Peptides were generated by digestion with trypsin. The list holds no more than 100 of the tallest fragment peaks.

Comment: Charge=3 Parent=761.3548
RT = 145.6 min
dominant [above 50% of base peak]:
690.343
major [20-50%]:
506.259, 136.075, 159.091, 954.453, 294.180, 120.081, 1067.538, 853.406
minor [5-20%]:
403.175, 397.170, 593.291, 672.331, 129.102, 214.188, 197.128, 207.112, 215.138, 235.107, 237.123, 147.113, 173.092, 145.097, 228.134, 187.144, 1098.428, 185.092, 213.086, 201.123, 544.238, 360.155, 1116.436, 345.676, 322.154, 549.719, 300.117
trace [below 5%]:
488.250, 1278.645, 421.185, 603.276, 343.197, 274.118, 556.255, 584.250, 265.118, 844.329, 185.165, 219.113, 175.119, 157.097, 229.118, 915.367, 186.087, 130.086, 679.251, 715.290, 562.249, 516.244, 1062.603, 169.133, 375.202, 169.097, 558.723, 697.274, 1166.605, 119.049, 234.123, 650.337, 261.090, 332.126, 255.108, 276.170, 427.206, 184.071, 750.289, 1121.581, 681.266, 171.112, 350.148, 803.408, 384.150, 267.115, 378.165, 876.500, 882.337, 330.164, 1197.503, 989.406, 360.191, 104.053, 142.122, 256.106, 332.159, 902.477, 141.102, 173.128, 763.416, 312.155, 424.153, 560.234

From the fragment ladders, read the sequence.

A neutral mass of 2281.043 Da follows from the precursor at m/z 761.3548 with charge 3+.

For the y series, read from the C-terminus and start from water plus a proton (19.018):
y1 147.113: +128.095 = K
y2 294.180: +147.067 = F
y4 506.259: +212.079 = maybe D + P; order not shown
y5 593.291: +87.032 = S
y6 690.343: +97.052 = P
y7 853.406: +163.063 = Y
y8 954.453: +101.047 = T
y9 1067.538: +113.085 = L/I
y10 1166.605: +99.067 = V
MH+ minus the last y ion: 1115.44 = a gap, not read here

b series read N-terminus first; origin at a proton (1.007):
b2 235.107: +234.100 = maybe A + Y, or F + S, or H + P; order not shown
b3 421.185: +186.078 = W
b4 584.250: +163.065 = Y
b5 715.290: +131.040 = M
b6 844.329: +129.039 = E
b7 915.367: +71.038 = A
b9 1116.436: +201.069 = maybe N + S; order not shown

That gives <gap 234.100>WYMEA<gap 201.069>VLTYPS<gap 212.079>FK; these steps do not settle the rest. Read L as L or I.

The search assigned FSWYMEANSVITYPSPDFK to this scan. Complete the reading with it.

234.100 Da is FS, whose residues add up to 234.100.
201.069 Da is NS, whose residues add up to 201.075.
212.079 Da is PD, whose residues add up to 212.080.
Total: 2281.040 Da calculated, 2281.043 Da from the precursor.

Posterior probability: 99%
Annotated peaks: immonium M at 104.053, immonium F at 120.081, y1-H2O at 129.102, y1-NH3 at 130.086, immonium Y at 136.075, y1 at 147.113, int(PS-CO) at 157.097, immonium W at 159.091, int(PS) at 185.092, int(AN) at 186.087, int(IT-CO) at 187.144, int(IT-H2O) at 197.128, a2 at 207.112, int(PD) at 213.086, int(IT) at 215.138, b2 at 235.107, int(TY-CO) at 237.123, int(SW-H2O) at 256.106, int(ME) at 261.090, int(TY) at 265.118, int(SW) at 274.118, y2-H2O at 276.170, y2 at 294.180, int(SPD) at 300.117, int(WY-CO) at 322.154, int(MEA) at 332.126, y6^2+ at 345.676, int(WY) at 350.148, int(PDF) at 360.155, int(PSPD) at 397.170, b3-H2O at 403.175, b3 at 421.185, int(YME) at 424.153, y7^2+ at 427.206, y4-H2O at 488.250, y4 at 506.259, int(PSPDF) at 544.238, a4 at 556.255, b4 at 584.250, y5 at 593.291, y6-H2O at 672.331, y6 at 690.343, b5-H2O at 697.274, b5 at 715.290, b6 at 844.329, y7 at 853.406, b7 at 915.367, y8 at 954.453, y9 at 1067.538, b9-H2O at 1098.428, b9 at 1116.436, y10 at 1166.605, b10-H2O at 1197.503